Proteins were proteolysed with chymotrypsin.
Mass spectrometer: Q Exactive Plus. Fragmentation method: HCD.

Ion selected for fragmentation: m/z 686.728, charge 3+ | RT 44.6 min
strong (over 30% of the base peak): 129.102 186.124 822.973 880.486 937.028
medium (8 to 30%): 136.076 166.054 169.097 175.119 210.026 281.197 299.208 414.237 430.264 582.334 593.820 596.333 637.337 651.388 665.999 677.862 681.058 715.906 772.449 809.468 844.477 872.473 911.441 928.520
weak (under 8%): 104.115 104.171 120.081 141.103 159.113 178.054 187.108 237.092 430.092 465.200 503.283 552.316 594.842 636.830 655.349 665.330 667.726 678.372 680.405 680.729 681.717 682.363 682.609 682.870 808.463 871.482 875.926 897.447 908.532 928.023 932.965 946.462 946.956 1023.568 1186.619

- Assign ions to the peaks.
  b3-H2O^2	141.103
b2-NH3	169.097
y1	175.119
b2	186.124
b3-H2O	281.197
b3	299.208
b4	414.237
y7^2	430.264
y10^2	594.842
y11^2	651.388
prec-H2O^3	680.729
prec-H2O^3 iso1	681.058
y12^2	715.906
y13^2	772.449
y14^2	822.973
y15-H2O^2	871.482
y15^2	880.486
y16-H2O^2	928.023
y16-NH3^2	928.520
y16^2	937.028

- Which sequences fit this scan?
  GKIDTIEIITDRQSGKKR (high)